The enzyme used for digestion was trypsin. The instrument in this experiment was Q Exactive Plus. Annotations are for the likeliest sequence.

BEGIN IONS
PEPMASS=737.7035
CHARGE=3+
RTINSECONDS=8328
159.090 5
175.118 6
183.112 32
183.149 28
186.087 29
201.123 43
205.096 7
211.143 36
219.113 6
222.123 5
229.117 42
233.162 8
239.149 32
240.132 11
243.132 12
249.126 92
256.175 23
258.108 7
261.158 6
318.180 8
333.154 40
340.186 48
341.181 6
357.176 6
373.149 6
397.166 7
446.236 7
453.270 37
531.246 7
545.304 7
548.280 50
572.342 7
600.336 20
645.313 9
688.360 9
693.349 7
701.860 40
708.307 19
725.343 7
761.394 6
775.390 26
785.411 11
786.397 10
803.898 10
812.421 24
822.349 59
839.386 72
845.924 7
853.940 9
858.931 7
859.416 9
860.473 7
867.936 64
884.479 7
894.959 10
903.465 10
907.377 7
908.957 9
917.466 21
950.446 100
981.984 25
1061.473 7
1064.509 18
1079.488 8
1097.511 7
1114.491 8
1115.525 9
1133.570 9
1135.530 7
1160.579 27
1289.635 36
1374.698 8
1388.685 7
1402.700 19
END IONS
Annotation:
950.446 b7
249.126 y2
867.936 b14++
822.349 b6
548.280 b4
340.186 internal-PLE
201.123 internal-VE-CO
229.117 internal-VE
701.860 b11++
333.154 internal-FGQ
453.270 internal-PLEL
1289.635 b10
211.143 internal-PL
239.149 b2-NH3
186.087 internal-GQ
183.149 internal-PL-CO
1160.579 b9
775.390 b12++
981.984 b16++
256.175 b2
917.466 b15++
600.336 internal-PLELF
1402.700 b11
708.307 b5
243.132 internal-LE
803.898 b13++
859.416 b14-NH3++
645.313 b10++
908.957 b15-NH3++
233.162 internal-LF-CO
318.180 internal-LFG
205.096 internal-FG
693.349 b11-NH3++
531.246 b4-NH3
858.931 b14-H2O++
446.236 internal-LFGQ
357.176 internal-QVE
261.158 internal-LF
Best hit: VRYEC(cam)NKPLELFGQVEVM, firm, 99%
Molecular formula: C98H155N25O29S2; Monoisotopic mass: 2210.0864 Da; Precursor error: +1.0 ppm; Intensity explained: 73%; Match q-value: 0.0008; Order taken from the database: V1-R2, Y3-E4, P8-L9, V17-M18